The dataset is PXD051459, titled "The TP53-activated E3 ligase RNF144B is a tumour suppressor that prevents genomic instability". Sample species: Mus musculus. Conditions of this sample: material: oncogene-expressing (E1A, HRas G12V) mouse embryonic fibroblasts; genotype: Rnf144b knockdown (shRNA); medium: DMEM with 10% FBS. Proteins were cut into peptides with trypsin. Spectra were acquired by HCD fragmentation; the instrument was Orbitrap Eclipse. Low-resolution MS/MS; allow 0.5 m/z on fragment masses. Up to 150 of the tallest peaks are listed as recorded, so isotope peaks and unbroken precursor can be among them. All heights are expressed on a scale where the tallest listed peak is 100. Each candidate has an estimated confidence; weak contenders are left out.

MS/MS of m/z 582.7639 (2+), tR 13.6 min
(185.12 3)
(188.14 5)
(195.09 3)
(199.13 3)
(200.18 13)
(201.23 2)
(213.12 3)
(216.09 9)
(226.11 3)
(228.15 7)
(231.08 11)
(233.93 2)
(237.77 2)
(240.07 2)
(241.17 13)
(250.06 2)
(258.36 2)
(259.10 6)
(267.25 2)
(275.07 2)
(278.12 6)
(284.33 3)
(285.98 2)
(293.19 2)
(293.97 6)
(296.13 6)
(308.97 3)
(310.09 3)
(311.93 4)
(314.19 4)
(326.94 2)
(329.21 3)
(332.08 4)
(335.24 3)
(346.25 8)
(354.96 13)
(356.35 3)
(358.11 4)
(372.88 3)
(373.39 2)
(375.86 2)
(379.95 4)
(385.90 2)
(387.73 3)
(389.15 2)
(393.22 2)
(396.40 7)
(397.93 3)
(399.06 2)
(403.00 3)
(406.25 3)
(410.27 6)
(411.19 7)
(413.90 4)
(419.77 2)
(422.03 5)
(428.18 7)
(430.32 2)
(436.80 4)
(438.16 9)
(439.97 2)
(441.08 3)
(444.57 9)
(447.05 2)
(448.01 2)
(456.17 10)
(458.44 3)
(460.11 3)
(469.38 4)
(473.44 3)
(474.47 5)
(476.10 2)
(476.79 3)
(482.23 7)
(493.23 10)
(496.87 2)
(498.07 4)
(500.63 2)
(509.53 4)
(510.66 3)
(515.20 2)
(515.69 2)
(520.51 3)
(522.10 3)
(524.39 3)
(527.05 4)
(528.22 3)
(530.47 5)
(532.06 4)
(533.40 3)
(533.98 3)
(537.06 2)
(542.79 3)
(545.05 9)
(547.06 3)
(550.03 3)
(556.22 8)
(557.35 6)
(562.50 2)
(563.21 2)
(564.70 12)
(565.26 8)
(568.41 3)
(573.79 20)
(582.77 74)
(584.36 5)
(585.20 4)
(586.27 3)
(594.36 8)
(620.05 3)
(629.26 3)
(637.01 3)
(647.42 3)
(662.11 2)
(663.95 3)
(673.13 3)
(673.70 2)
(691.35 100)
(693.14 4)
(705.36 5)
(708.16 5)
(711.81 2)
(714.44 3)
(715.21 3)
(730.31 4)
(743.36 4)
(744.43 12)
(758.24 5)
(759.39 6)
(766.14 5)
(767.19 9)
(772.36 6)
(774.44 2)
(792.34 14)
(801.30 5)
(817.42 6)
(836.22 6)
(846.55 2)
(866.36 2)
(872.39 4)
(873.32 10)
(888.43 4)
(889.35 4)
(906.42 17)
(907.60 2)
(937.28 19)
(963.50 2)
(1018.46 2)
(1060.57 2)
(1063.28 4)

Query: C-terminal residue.
Residue: lysine (K).

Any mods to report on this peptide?
None.

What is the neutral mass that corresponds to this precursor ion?
M = (m/z − 1.00728) × 2 = 1163.513 Da.

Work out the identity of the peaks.
278.12 is y2 +MK; 406.25 is y3 +Q; 493.23 is y4 +S; 594.36 is y5 +T; 691.35 is y6 +P; 346.25 is y6^2+; 792.34 is y7 +T; 906.42 is y8 +N; 259.10 is b2 +EE; 759.39 is b7; 888.43 is y8-H2O; 241.17 is b2-H2O; 456.17 is b4-H2O; 231.08 is a2; 573.79 is p-H2O^2+; 907.60 is y8 iso1

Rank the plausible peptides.
EENTPTSQMK
Conf.: 0.99